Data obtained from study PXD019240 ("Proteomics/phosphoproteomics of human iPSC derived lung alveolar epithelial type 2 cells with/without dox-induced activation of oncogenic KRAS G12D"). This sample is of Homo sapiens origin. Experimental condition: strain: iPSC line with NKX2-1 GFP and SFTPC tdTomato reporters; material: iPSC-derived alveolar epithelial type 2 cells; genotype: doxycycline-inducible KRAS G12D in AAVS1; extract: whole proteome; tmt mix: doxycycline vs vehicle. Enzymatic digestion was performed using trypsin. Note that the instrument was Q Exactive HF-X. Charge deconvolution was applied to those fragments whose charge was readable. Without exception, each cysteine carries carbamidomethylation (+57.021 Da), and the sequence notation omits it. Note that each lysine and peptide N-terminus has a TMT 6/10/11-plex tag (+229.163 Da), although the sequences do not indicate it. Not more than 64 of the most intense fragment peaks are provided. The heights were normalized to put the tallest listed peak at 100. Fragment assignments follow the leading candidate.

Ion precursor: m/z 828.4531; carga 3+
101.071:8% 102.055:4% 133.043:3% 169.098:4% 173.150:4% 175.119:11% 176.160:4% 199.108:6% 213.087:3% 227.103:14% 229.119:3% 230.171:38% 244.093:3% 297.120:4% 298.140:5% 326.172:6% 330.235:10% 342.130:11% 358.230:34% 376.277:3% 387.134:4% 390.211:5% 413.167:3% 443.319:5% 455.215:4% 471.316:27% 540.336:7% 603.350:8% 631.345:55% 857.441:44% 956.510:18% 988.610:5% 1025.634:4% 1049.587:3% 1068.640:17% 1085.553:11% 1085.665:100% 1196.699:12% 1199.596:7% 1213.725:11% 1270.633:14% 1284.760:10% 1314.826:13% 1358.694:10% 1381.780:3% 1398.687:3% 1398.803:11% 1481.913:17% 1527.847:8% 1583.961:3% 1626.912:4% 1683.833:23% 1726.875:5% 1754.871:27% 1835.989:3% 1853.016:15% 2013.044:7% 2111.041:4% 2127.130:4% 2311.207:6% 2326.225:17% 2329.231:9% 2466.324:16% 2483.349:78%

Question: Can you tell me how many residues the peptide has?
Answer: 18 residues long.

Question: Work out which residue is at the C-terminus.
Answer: Arginine (R)

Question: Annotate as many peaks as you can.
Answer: 175.119 (y1 +R), 390.211 (y3 +SQ), 988.610 (y7), 1085.665 (y8 +P), 1213.725 (y9 +Q), 1284.760 (y10 +A), 1398.803 (y11 +N), 1527.847 (y12 +E), 1626.912 (y13 +V), 1853.016 (y15 +PE), 2013.044 (y16 +C), 358.230 (b1 +Q), 471.316 (b2 +I), 631.345 (b3 +C), 857.441 (b5 +PE), 956.510 (b6 +V), 1085.553 (b7 +E), 1199.596 (b8 +N), 1270.633 (b9 +A), 1398.687 (b10 +Q), 1068.640 (y8-NH3), 1196.699 (y9-NH3), 1381.780 (y11-NH3), 1835.989 (y15-NH3), 330.235 (a1), 443.319 (a2), 603.350 (a3), 2483.349 (p), 199.108 (PE-CO internal), 227.103 (PE internal), 229.119 (EV internal), 244.093 (EN internal), 326.172 (PEV internal), 387.134 (CPE internal), 455.215 (PEVE internal), 101.071 (imm(Q)), 102.055 (imm(E)), 133.043 (imm(C(cam))), 230.171 (tag ion)

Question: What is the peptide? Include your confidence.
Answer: QICPEVENAQPGALKSQR (prob. 99%)

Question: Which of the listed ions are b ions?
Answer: b1, b2, b3, b5, b6, b7, b8, b9 and b10.

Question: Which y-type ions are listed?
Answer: y1, y3, y7, y8, y9, y10, y11, y12, y13, y15 and y16.